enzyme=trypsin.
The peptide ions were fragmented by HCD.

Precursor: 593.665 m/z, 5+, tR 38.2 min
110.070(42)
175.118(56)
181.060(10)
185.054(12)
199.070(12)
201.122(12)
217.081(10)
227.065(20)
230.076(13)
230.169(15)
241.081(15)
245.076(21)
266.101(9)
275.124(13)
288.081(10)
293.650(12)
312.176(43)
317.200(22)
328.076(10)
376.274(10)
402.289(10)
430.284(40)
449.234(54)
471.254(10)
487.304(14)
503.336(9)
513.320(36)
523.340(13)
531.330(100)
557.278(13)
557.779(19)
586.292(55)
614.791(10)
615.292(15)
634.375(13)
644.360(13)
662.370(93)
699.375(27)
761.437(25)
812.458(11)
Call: [+229.1629]-SLTMVEDNDDEEEDGDELLHHHR (0.99)
Formula: C118[13C]4H187N34[15N]O49S | Monoisotopic mass: 2963.3042 Da | Explained intensity: 86% | Backbone bonds with an ion: 14 of 22 | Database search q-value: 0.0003
Identified fragments: imm H (110.070) | y1 (175.118) | ED-CO internal (217.081) | ED-H2O internal (227.065) | DN internal (230.076) | intact tag (230.169) | ED internal (245.076) | HH internal (275.124) | DGD internal (288.081) | y4++ (293.650) | y2 (312.176) | b1 (317.200) | a2 (402.289) | b2 (430.284) | y3 (449.234) | y7++ (471.254) | a3 (503.336) | b3-H2O (513.320) | b3 (531.330) | y9++ (557.278) | y4 (586.292) | y10++ (614.791) | y10++ iso1 (615.292) | a4 (634.375) | b4-H2O (644.360) | b4 (662.370) | y5 (699.375) | b5 (761.437) | y6 (812.458)